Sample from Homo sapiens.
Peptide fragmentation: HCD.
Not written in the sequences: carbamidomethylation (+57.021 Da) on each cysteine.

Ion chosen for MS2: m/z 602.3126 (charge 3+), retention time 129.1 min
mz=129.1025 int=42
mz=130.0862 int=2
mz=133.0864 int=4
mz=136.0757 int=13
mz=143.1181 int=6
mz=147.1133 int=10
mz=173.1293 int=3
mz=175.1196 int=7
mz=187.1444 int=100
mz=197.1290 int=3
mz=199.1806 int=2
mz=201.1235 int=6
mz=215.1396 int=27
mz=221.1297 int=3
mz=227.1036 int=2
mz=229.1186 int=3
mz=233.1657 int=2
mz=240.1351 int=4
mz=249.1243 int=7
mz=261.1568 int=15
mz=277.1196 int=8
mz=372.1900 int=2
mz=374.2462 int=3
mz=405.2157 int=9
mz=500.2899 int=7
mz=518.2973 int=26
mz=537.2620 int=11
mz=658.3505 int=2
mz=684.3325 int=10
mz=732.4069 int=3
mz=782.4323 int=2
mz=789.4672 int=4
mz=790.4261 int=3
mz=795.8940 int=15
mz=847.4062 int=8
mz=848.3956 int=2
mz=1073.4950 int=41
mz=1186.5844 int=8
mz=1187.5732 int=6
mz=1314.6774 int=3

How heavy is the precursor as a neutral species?
Mass (neutral) 1803.916 Da, computed as (m/z − 1.00728) × 3.

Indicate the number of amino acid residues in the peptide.
14 residues in total.

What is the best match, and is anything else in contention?
TLFEKLPEYFFENK
P(correct): 99%
Other candidates: none found

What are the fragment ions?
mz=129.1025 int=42 y1-18
mz=130.0862 int=2 y1-17
mz=133.0864 int=4 ?
mz=136.0757 int=13 Y immonium
mz=143.1181 int=6 ?
mz=147.1133 int=10 y1
mz=173.1293 int=3 ?
mz=175.1196 int=7 ?
mz=187.1444 int=100 a2
mz=197.1290 int=3 b2-18
mz=199.1806 int=2 ?
mz=201.1235 int=6 ?
mz=215.1396 int=27 b2
mz=221.1297 int=3 ?
mz=227.1036 int=2 int PE
mz=229.1186 int=3 ?
mz=233.1657 int=2 ?
mz=240.1351 int=4 ?
mz=249.1243 int=7 int FE-28
mz=261.1568 int=15 y2
mz=277.1196 int=8 int FE
mz=372.1900 int=2 y3-18
mz=374.2462 int=3 ?
mz=405.2157 int=9 int FEK
mz=500.2899 int=7 ?
mz=518.2973 int=26 int LFEK
mz=537.2620 int=11 y4
mz=658.3505 int=2 ?
mz=684.3325 int=10 y5
mz=732.4069 int=3 ?
mz=782.4323 int=2 ?
mz=789.4672 int=4 ?
mz=790.4261 int=3 ?
mz=795.8940 int=15 y12^2
mz=847.4062 int=8 y6
mz=848.3956 int=2 ?
mz=1073.4950 int=41 y8
mz=1186.5844 int=8 y9
mz=1187.5732 int=6 ?
mz=1314.6774 int=3 y10

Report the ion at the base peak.
The ion at m/z 187.1444 is a2, corresponding to the first 2 residues (TL), charge 1+, minus CO.

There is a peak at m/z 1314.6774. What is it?
The ion observed at m/z 1314.6774 is y10. It represents the last 10 residues (KLPEYFFENK), charge 1+.